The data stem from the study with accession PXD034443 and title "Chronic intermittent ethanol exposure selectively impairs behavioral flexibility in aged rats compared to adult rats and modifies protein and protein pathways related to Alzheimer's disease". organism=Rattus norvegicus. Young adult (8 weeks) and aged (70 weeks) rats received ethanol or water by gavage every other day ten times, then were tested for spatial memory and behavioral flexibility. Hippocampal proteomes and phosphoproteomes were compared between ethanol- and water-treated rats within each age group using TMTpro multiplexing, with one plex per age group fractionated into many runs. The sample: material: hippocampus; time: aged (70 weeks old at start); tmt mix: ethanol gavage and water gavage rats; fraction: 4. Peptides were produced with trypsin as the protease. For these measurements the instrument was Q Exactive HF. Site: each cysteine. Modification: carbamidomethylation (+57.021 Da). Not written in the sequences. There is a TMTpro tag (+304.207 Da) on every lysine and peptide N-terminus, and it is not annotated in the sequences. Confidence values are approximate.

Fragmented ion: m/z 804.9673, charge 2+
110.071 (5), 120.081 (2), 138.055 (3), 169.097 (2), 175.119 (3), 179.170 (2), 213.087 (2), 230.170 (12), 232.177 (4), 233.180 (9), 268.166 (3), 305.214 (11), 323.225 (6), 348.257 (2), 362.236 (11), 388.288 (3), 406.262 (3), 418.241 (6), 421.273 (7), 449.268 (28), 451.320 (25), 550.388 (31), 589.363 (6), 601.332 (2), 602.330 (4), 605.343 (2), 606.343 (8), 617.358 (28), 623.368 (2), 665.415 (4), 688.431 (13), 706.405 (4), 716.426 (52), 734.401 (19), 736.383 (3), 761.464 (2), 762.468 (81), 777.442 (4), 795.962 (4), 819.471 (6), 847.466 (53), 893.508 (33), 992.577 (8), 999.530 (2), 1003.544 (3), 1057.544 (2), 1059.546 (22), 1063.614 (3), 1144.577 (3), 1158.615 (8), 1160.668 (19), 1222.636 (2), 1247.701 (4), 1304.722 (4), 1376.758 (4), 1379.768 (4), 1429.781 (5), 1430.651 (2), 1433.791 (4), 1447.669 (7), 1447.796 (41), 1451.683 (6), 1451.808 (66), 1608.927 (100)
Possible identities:
* GSPAVMPDVK (0.99)
Mods: only the fixed ones; Chemical formula: C59[13C]14H123N13[15N]4O20S; Theoretical neutral mass: 1607.9202 Da; Error: -0.1 ppm; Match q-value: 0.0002; Protein match: Tudor domain-containing protein 7 (Tdrd7, Q9R1R4)
Labelled peaks: 1608.93 (p), 762.47 (y4), 847.47 (b6), 716.43 (b5), 893.51 (y5), 550.39 (y2), 617.36 (b4), 449.27 (b2), 451.32 (y1), 1059.55 (b8), 1160.67 (y8), 688.43 (a5), 362.24 (b1), 305.21 (cleaved tag), 1158.62 (b9), 992.58 (y6), 421.27 (a2), 589.36 (a4), 819.47 (a6), 795.96 (p-18^2), 1247.70 (y9), 665.42 (y3), 268.17 (internal PAV), 1063.61 (y7), 169.10 (internal PA), 213.09 (internal PD)